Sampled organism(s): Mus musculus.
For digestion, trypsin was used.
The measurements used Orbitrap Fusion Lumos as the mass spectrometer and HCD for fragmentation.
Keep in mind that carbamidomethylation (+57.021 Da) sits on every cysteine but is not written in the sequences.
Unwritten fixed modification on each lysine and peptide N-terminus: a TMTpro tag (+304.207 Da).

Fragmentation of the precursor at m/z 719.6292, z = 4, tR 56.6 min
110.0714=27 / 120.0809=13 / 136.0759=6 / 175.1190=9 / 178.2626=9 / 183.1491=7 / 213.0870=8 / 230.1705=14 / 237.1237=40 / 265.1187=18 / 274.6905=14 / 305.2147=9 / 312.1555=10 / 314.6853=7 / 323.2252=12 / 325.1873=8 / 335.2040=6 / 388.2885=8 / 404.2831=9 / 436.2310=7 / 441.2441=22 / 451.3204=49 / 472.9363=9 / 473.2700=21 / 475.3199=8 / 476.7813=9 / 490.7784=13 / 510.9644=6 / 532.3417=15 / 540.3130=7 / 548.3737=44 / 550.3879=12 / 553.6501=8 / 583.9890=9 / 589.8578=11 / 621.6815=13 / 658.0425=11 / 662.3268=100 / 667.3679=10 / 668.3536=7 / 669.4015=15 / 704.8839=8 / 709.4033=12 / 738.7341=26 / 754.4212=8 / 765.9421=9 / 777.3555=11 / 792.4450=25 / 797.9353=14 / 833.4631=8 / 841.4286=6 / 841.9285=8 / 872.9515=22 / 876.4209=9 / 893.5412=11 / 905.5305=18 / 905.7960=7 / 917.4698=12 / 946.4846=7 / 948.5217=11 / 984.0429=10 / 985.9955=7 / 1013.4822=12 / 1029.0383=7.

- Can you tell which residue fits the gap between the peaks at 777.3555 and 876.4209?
  It works out to 99.0654, which fits valine (V) (residue mass 99.0684).

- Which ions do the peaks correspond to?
  y_1 +R = 175.1190; y_3 +NF = 436.2310; y_5 +PE = 662.3268; y_6 +D = 777.3555; y_7 +V = 876.4209; y_8 +H = 1013.4822; y_12^2 = 917.4698; y_13^2 +H = 985.9955; b_5 = 792.4450; b_6 +L = 905.5305; b_10^3 = 583.9890; b_11^3 +L = 621.6815; b_12^3 +H = 667.3679; b_14^3 +VD = 738.7341; a_3 = 548.3737; int VDP = 312.1555; immonium H = 110.0714; immonium F = 120.0809; whole tag = 305.2147

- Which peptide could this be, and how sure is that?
  ASLSELHCDKLHVDPENFR (0.99)

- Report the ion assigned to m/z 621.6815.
  m/z 621.6815 represents b_11^3, namely the first 11 residues (ASLSELHCDKL), charge 3+.

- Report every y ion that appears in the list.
  y1, y3, y5, y6, y7, y8, y12 and y13.

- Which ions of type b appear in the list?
  b5, b6, b10, b11, b12 and b14.

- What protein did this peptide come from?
  Hemoglobin subunit beta-2 (Hbb-b2, P02089), residues 87 to 105; number of other genes with the same peptide: 6.